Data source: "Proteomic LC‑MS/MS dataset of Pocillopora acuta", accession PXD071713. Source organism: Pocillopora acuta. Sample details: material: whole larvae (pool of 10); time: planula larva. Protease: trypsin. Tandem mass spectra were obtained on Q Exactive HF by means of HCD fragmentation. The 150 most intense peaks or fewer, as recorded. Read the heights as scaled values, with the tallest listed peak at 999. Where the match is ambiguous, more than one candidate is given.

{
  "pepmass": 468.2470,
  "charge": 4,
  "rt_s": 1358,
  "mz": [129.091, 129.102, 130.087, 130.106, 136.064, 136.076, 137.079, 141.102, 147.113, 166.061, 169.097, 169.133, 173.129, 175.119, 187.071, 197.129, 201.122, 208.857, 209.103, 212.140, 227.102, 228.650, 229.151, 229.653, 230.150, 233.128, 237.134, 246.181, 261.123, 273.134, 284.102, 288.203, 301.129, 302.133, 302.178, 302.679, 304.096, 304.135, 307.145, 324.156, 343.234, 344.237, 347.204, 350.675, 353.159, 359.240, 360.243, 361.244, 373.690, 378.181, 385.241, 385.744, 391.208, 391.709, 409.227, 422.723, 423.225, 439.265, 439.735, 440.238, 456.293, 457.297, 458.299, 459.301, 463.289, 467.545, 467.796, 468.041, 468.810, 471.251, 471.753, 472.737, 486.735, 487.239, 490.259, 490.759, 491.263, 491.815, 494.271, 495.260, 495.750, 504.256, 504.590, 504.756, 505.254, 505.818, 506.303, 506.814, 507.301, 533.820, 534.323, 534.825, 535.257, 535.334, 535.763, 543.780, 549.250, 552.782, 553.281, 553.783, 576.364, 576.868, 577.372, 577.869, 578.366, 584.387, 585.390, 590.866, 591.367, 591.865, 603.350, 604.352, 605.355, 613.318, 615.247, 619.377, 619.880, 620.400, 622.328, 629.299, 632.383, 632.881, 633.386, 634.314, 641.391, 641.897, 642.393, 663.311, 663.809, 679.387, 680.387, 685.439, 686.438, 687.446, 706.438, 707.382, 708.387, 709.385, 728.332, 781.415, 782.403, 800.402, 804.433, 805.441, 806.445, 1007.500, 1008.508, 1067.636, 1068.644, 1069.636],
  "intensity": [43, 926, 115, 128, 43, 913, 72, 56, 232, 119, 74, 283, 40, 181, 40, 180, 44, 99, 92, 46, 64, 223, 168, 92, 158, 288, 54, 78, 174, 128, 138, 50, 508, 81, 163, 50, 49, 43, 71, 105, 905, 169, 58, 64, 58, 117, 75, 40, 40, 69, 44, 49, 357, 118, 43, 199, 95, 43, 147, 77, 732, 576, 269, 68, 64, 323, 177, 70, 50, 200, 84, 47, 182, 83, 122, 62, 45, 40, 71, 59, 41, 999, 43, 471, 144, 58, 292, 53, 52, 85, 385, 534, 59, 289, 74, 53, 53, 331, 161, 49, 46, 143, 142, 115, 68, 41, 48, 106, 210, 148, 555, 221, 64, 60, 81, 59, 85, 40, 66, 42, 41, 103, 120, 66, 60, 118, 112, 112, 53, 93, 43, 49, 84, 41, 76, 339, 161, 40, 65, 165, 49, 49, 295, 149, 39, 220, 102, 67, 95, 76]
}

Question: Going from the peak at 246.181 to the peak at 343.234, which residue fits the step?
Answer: The separation is 97.053, consistent with proline (P) at residue mass 97.053.

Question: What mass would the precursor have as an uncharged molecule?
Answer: The value is 1868.959 Da, the product of (m/z − 1.00728) and 4.

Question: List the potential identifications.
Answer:
  YHGVRPAPEPYPYPVK [0.99]

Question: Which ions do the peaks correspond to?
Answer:
129.102 → y1-H2O
130.087 → y1-NH3
130.106 → y1-H2O iso1
136.076 → imm. Y
137.079 → imm. Y iso1
141.102 → int PA-CO
147.113 → y1
169.097 → int PA
169.133 → int PV-CO
197.129 → int PV
227.102 → int PE
233.128 → int PY-CO
246.181 → y2
261.123 → int PY
273.134 → a2
301.129 → b2
302.133 → b2 iso1
302.178 → y5++
302.679 → y5++ iso1
324.156 → int PEP
343.234 → y3
344.237 → y3 iso1
391.208 → b7++
391.709 → b7++ iso1
439.735 → b8++
440.238 → b8++ iso1
504.256 → b9++
504.756 → b9++ iso1
505.254 → b9++ iso2
543.780 → b10-H2O++
552.782 → b10++
553.281 → b10++ iso1
553.783 → b10++ iso2
603.350 → y5
604.352 → y5 iso1
605.355 → y5 iso2
613.318 → b5
634.314 → b11++
707.382 → y12++
781.415 → b7
1007.500 → b9
1008.508 → b9 iso1

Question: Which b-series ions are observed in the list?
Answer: b2, b5, b7, b8, b9, b10 and b11.

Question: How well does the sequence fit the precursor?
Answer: Computed m/z 468.2466, giving +0.8 ppm error.

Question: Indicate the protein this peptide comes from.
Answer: ShKT domain-containing protein (pdam_00003792, A0A3M6T4R0, Pocillopora damicornis), residues 198 to 213; the same sequence is also encoded elsewhere (other genes: 1).

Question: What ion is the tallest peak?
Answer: m/z 504.256, ion b9++, the first 9 residues (YHGVRPAPE), charge 2+.